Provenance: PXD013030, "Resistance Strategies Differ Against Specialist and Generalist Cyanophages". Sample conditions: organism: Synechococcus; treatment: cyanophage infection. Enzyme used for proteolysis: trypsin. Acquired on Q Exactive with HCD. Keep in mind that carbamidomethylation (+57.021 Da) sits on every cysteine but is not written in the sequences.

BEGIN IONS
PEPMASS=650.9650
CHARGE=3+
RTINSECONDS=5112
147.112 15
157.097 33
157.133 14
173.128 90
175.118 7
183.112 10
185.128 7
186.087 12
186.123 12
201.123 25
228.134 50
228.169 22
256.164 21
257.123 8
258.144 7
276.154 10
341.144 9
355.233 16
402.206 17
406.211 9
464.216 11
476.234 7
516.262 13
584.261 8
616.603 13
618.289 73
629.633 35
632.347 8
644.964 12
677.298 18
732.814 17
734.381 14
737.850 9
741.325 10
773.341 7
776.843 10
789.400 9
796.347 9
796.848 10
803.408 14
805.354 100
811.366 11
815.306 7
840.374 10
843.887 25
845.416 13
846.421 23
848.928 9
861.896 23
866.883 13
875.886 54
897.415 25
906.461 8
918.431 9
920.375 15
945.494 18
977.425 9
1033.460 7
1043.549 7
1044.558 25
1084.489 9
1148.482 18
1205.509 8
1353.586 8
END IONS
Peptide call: SIEM[Oxidation]GRDDLDGKPDQMK
Confidence: almost certain
Formula: C78H131N23O31S2
Calculated monoisotopic mass: 1949.8823 Da
Precursor error: -4.7 ppm
Order not shown by the fragments: S1-I2, G5-D7, P13-D14, Q15-M16
Interpreted peaks: 147.112 y1+, 406.211 y3+, 618.289 y5+, 803.408 y7+, 402.206 y7++, 918.431 y8+, 516.262 y9++, 737.850 y13++, 811.366 y14++, 875.886 y15++, 584.261 y15+++, 201.123 b2+, 805.354 b7+, 920.375 b8+, 1033.460 b9+, 1148.482 b10+, 1205.509 b11+, 773.341 b14++, 843.887 y15-CH4SO++, 866.883 y15-H2O++, 183.112 b2-H2O+, 1084.489 b10-CH4SO+, 173.128 a2+, 629.633 parent-CH4SO+++, 644.964 parent-H2O+++, 186.123 int GK, 341.144 int PDQ